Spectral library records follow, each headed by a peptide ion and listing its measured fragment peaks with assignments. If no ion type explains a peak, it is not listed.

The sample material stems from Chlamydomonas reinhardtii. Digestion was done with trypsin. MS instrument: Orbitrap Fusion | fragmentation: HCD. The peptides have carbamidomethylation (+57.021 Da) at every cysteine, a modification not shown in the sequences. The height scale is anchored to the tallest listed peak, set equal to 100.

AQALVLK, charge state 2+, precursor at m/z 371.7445
129.102;32 y1-H2O,
130.086;24 y1-NH3,
147.113;55 y1,
183.076;49 b2-NH3,
200.103;46 b2,
242.186;11 y2-H2O,
260.197;67 y2,
271.140;13 b3,
284.197;54 int. ALV,
359.265;34 y3,
472.349;21 y4,
543.386;100 y5,
654.418;41 y6-NH3
P(correct): 0.99